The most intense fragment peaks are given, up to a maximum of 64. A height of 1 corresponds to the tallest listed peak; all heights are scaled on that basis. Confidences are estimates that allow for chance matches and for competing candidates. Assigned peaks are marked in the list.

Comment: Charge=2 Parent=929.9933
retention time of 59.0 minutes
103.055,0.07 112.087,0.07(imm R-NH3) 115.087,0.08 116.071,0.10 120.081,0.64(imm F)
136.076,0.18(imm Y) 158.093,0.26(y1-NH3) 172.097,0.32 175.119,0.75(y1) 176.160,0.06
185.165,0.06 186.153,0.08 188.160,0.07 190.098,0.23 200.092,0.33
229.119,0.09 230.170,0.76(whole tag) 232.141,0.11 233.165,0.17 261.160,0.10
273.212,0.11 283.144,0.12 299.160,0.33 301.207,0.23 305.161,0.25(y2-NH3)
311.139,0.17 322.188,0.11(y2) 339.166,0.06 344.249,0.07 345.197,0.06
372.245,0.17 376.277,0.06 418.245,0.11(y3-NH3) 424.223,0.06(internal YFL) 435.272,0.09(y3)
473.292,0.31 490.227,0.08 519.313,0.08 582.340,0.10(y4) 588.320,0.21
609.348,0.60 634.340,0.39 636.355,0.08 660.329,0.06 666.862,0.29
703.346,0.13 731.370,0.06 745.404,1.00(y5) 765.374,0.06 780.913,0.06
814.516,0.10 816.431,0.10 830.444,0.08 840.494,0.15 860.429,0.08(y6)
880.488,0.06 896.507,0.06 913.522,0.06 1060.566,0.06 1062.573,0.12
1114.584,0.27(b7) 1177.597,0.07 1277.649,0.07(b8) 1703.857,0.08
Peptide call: [TMT6plex]-VVLDDK[Succinyl]DYFLFR
Certainty: fairly confident
Not ruled out: none
Modified residues: a TMT 6/10/11-plex tag on the N-terminus and succinylation on K6 | Formula: C85[13C]4H132N17[15N]O25 | Mass error: +0.3 ppm | Share of listed intensity explained: 42% | Cleavages seen: 6 of 11 | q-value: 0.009

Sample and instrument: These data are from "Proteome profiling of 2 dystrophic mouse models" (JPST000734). This sample is of Mus musculus origin. Conditions of this sample: strain: C57BL/6 background; material: tibialis anterior muscle; health: mixed: healthy and Duchenne muscular dystrophy models; time: 80 weeks of age; multiplexed genotypes: wild type, mdx, mdx52 (3 mice each); fraction: IEF fraction 07. The peptides result from digestion with trypsin. Recorded with HCD fragmentation (instrument: Q Exactive).